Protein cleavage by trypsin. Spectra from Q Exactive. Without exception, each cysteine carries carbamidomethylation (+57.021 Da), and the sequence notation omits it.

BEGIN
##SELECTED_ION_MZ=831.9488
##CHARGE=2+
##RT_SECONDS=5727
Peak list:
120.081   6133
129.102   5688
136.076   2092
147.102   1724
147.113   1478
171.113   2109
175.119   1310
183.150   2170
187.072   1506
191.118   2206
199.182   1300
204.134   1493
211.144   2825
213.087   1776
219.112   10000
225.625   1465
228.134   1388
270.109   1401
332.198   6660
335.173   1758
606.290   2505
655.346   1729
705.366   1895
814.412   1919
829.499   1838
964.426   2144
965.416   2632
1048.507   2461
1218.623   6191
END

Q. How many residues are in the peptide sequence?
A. It has 16 residues.

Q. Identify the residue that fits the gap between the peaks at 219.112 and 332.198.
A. Subtraction gives 113.086, which matches the residue mass of leucine or isoleucine (L/I) (113.084).

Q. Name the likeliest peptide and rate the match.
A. FALLGLTQNVAAEMGK, probability 99%

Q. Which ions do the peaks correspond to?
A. [(219.112, "b2"), (332.198, "b3"), (1218.623, "y12"), (120.081, "immonium F"), (129.102, "y1-H2O"), (606.290, "y6"), (1048.507, "y10"), (191.118, "a2"), (171.113, "internal LG"), (705.366, "y7"), (335.173, "y3"), (204.134, "y2"), (147.113, "y1")]

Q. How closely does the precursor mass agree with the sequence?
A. Since the calculated m/z is 831.9478, the error works out to +1.2 ppm.

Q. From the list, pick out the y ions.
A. y1, y2, y3, y6, y7, y10 and y12.